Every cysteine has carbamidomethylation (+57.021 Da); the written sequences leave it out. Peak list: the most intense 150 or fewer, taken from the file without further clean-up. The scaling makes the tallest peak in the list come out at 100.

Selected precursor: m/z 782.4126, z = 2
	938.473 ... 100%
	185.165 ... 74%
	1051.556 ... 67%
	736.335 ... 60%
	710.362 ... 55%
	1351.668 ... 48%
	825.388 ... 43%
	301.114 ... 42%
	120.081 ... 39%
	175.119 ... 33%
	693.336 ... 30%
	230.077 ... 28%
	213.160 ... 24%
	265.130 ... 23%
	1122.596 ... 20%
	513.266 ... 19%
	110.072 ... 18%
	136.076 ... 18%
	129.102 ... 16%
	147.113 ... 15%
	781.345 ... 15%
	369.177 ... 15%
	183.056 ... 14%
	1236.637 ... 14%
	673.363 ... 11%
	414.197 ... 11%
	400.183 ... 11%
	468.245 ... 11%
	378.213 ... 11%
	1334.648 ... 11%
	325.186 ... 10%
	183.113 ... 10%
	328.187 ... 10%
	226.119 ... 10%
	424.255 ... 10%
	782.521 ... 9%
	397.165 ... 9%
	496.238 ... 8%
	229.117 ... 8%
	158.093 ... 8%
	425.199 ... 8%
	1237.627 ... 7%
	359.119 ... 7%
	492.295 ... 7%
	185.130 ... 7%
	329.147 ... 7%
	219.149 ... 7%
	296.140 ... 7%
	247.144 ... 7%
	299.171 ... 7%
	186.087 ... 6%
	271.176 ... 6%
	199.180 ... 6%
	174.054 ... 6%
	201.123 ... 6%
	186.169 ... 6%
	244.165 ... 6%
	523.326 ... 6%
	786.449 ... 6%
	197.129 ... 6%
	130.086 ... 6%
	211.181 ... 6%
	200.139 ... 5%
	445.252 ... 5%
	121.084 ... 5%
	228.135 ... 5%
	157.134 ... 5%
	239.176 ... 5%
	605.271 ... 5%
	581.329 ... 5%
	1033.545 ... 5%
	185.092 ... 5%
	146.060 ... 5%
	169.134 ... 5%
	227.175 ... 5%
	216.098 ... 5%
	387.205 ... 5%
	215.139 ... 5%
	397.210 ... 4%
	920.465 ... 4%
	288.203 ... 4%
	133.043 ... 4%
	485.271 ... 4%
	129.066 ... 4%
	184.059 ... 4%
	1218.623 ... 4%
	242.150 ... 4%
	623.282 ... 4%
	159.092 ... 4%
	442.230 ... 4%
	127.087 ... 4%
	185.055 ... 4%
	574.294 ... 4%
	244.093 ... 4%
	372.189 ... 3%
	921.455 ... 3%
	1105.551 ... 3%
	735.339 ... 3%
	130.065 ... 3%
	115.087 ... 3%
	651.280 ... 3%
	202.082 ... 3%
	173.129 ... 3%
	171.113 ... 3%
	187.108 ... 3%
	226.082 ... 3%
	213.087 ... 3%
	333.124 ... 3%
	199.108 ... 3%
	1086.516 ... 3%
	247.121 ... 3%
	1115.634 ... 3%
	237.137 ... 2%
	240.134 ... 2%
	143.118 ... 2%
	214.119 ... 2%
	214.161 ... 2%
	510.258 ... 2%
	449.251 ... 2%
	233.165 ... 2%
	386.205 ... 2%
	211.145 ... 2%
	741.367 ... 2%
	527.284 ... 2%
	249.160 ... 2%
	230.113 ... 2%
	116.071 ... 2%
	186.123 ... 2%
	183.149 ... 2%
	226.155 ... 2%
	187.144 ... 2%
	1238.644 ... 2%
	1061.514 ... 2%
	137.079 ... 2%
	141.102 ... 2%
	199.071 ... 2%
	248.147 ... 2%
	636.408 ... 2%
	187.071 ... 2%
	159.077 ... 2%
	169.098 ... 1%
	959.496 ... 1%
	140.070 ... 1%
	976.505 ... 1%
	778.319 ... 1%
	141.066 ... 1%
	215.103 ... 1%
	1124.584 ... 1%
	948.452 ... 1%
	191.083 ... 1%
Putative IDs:
- LVDNAILDW(+31.99)GFIR (90%)
Precursor mass error: +0.9 ppm
Intensity explained: 59%
Bonds covered: 10 of 12
Marked peaks: y1 at 175.119 | y2 at 288.203 | y4 at 492.295 | y5 at 710.362 | y6 at 825.388 | y7 at 938.473 | y8 at 1051.556 | y9 at 1122.596 | y10 at 1236.637 | y11 at 1351.668 | b2 at 213.160 | b3 at 328.187 | b4 at 442.230 | b5 at 513.266 | y1-NH3 at 158.093 | y2-NH3 at 271.176 | y5-NH3 at 693.336 | y7-H2O at 920.465 | y8-H2O at 1033.545 | y10-H2O at 1218.623 | y11-NH3 at 1334.648 | b4-NH3 at 425.199 | b5-NH3 at 496.238 | a2 at 185.165 | a5 at 485.271 | AI-CO internal at 157.134 | AI internal at 185.130 | NA internal at 186.087 | VD-CO internal at 187.108 | IL-CO internal at 199.180 | LD-CO internal at 201.123 | DN-CO internal at 202.082 | VD internal at 215.103 | IL internal at 227.175 | LD internal at 229.117 | DN internal at 230.077 | NAI internal at 299.171 | DNA internal at 301.114 | VDN internal at 329.147 | VDNA internal at 400.183 | DNAI internal at 414.197 | immonium F at 120.081 | immonium W at 159.092 | immonium F isotope at 121.084 | a2 isotope at 186.169 | b2 isotope at 214.161

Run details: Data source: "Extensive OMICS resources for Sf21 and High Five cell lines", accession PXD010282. Species listed for the study: Spodoptera frugiperda and Trichoplusia ni. Conditions of this sample: strain: Sf21; material: cells; extract: tryptic peptides, high pH reversed-phase prefractionated; method: MaxQuant Andromeda peak list, HCD FTMS. Protein digestion was performed with trypsin. Peaks come from MaxQuant's processed lists, in which most multiply charged fragments are given as 1+.